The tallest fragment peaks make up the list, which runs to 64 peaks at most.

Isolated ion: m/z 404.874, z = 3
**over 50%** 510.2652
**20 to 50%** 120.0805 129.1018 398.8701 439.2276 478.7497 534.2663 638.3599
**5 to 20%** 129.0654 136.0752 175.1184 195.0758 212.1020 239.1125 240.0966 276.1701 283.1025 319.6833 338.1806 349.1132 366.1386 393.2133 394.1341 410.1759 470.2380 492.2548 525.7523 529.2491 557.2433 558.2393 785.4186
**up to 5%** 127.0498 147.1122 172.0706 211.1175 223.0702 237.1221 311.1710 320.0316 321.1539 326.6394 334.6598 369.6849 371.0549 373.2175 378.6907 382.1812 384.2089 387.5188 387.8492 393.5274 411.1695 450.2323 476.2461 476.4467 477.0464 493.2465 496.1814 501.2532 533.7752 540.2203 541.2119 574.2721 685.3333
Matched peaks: 510.2652: y4, 439.2276: y3, 478.7497: y8^2+, 398.8701: precursor-H2O^3+, 120.0805: imm(F), 534.2663: y9-NH3^2+, 638.3599: y5, 175.1184: y1, 557.2433: b5-H2O, 410.1759: b4-H2O, 338.1806: y2, 240.0966: b2-NH3, 393.2133: y6^2+, 276.1701: internal FK, 492.2548: y4-H2O, 319.6833: y5^2+, 239.1125: b2-H2O, 136.0752: imm(Y), 470.2380: y8-NH3^2+, 172.0706: internal GN, 378.6907: b7-H2O^2+, 321.1539: y2-NH3, 311.1710: y5-NH3^2+, 533.7752: y9-H2O^2+, 384.2089: y6-H2O^2+, 685.3333: b6-H2O
Peptide call: QQGNFKATYR
Certainty: 0.99
Competing matches: none found
Calculated monoisotopic mass: 1211.6047 Da
Protein's organism: Homo sapiens
Residues whose order the peaks leave open: G3-N4

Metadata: The material is from Homo sapiens. Proteolysis: trypsin. The fragments were produced by HCD.